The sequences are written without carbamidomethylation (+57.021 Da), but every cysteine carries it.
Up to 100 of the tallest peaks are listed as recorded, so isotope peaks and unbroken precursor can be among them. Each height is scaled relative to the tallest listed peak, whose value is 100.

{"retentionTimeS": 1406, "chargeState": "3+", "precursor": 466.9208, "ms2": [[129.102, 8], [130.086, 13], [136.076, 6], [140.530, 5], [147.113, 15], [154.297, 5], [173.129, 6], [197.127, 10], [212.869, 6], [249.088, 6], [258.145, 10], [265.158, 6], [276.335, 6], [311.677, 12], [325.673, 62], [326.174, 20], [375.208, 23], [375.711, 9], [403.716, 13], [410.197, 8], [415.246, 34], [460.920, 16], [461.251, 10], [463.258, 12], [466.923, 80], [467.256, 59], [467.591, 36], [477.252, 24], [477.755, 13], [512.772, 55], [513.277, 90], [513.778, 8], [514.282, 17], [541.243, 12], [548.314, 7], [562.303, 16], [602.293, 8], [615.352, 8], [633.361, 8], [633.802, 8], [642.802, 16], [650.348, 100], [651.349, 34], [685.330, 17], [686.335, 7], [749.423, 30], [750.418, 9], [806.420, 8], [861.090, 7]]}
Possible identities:
* RAGLDHVGFAVEK, 0.99
PTMs: none | Elemental formula: C62H99N19O18 | Explained intensity: 76% | Cleavages seen: 8 of 12 | Protein match: Metallothiol transferase FosB (fosB, A0A0D8FT13) | Residues: 74-86 | Organism: Ferrimicrobium acidiphilum | Observed mass: 1397.741 Da
Matched peaks: 129.10: y1-H2O, 130.09: y1-NH3, 147.11: y1, 258.15: y2-H2O, 325.67: b6²⁺, 326.17: b6²⁺ M+1, 375.21: b7²⁺, 375.71: b7²⁺ M+1, 403.72: b8²⁺, 460.92: prec-H2O³⁺, 461.25: prec-H2O³⁺ M+1, 466.92: prec³⁺, 467.26: prec³⁺ M+1, 467.59: prec³⁺ M+2, 477.25: b9²⁺, 477.76: b9²⁺ M+1, 512.77: b10²⁺, 513.28: b5, 514.28: b5 M+1, 562.30: b11²⁺, 650.35: b6, 651.35: b6 M+1, 749.42: y7, 806.42: b8

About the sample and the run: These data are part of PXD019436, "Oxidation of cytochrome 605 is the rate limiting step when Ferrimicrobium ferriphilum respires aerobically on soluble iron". The specimen is from Ferrimicrobium acidiphilum DSM 19497. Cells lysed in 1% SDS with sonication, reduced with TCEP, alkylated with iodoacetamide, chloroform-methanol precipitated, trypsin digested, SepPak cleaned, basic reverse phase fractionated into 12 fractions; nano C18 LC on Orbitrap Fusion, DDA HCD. Conditions of this sample: strain: DSM 19497; material: cells. Protease: trypsin. Recorded with HCD fragmentation (instrument: Orbitrap Fusion).